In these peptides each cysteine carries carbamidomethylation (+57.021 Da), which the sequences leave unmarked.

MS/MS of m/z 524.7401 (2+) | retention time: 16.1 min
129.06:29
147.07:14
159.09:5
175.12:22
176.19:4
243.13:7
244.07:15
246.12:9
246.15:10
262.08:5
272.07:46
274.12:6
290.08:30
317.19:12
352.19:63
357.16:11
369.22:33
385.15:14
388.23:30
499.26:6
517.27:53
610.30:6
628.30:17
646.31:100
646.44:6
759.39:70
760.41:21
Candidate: ECIEEAAAR (confidence 99%)
Modifications: only the fixed ones | Calculated monoisotopic mass: 1047.4655 Da | Mass error: +0.1 ppm | Cleavages seen: 7 of 8 | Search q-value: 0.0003 | Neutral mass: 1047.466 Da | Stretches of unproven order: E1-C2
Fragment ions: 175.12 [y1] | 243.13 [int(IE)] | 246.12 [int(CI-CO)] | 246.15 [y2] | 262.08 [a2] | 272.07 [b2-H2O] | 274.12 [int(CI)] | 290.08 [b2] | 317.19 [y3] | 385.15 [b3-H2O] | 388.23 [y4] | 499.26 [y5-H2O] | 517.27 [y5] | 628.30 [y6-H2O] | 646.31 [y6] | 759.39 [y7]

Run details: Digestion of the proteins employed trypsin. The measurements used Orbitrap Exploris 480 as the mass spectrometer and HCD for fragmentation.